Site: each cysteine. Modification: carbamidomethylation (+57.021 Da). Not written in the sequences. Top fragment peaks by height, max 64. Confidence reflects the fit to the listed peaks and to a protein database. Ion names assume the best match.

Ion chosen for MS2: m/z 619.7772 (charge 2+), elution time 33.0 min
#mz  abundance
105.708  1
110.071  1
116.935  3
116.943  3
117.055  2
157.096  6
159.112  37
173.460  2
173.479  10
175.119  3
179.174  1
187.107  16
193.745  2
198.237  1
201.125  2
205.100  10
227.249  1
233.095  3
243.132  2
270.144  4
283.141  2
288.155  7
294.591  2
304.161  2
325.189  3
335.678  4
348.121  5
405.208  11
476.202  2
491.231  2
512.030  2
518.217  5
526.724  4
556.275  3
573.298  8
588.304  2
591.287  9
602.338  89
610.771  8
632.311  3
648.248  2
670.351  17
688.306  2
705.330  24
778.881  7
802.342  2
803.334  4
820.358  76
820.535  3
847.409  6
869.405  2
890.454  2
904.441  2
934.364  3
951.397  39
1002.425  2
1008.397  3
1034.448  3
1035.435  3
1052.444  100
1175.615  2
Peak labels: 175.119 y1+ +R | 304.161 y2+ +E | 405.208 y3+ +T | 591.287 y4+ +W | 705.330 y5+ +N | 820.358 y6+ +D | 951.397 y7+ +M | 476.202 y7++ | 1052.444 y8+ +T | 526.724 y8++ | 187.107 b2+ +SV | 288.155 b3+ +T | 688.306 y5-NH3+ | 802.342 y6-H2O+ | 803.334 y6-NH3+ | 934.364 y7-NH3+ | 518.217 y8-NH3++ | 270.144 b3-H2O+ | 159.112 a2+ | 610.771 precursor-H2O++ | 201.125 int. VT | 205.100 int. TM-CO | 233.095 int. TM | 348.121 int. TMD
Best candidate: SVTMDNWTER
Assignment confidence: very high, 99%
Modified residues: none; Chemical formula: C51H79N15O19S; Calculated mass: 1237.5397 Da; Explained intensity: 64%; Backbone bonds with an ion: 8 of 9; Source protein: GTPase activating protein (SJAG_03268, B6K3S7); Location: 58-67; Neutral mass: 1237.540 Da; Residues whose order the peaks leave open: S1-V2

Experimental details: Sample source (organism): Schizosaccharomyces japonicus. The study asks which proteins stably or transiently associate with the nuclear poly(A)-binding protein Pab2 in fission yeast Schizosaccharomyces japonicus, as part of work on Pab2's role in centromeric heterochromatin. Biotinylated proteins from a strain expressing Pab2-TurboID were compared with those from the untagged parental strain. The sample: material: vegetative cells; genotype: Pab2-TurboID fusion; treatment: bait: Pab2-TurboID proximity labeling; extract: streptavidin enrichment of biotinylated proteins. The peptides come from proteins digested with trypsin. The instrument in this experiment was Orbitrap Fusion; ions were fragmented by HCD.